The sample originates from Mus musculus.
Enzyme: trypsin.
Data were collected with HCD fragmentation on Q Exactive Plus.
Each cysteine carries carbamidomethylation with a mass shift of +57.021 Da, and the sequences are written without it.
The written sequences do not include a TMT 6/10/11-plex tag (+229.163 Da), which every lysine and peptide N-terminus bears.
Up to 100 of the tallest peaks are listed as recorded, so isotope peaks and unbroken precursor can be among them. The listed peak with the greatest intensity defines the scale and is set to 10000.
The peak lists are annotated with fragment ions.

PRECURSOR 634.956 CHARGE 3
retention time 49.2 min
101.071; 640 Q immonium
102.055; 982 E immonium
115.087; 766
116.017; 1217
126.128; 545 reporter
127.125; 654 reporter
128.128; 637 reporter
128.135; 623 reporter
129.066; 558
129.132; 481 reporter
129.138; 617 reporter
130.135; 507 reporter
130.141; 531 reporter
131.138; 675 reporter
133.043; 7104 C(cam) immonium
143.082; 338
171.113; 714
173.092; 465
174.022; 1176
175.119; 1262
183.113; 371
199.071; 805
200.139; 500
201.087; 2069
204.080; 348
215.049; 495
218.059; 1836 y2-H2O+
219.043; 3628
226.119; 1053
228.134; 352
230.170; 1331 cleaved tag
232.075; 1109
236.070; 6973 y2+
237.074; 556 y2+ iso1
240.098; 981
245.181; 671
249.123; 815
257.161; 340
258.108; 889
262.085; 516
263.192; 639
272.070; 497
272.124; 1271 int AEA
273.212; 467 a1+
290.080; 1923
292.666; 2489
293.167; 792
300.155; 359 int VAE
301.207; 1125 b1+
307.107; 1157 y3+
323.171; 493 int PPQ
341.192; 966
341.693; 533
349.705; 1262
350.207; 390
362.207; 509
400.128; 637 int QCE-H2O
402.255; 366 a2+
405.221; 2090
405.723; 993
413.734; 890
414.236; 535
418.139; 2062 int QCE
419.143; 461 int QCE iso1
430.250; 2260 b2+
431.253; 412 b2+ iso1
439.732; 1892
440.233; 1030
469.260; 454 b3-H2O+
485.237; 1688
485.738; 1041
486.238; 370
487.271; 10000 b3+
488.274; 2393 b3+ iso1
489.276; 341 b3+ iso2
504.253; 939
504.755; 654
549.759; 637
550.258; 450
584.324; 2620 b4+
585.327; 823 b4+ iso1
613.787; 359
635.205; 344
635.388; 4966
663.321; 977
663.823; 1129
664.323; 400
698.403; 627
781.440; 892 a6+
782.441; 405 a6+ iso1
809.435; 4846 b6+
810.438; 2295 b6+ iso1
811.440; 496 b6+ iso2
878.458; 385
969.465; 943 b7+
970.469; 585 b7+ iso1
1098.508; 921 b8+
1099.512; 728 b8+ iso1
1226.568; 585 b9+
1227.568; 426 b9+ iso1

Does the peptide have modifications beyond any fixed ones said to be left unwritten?
No, none to report.

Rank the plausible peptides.
AEGPPQCEQVAEAACG
Confidence: 99%
Competing matches: -

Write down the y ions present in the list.
y2 and y3.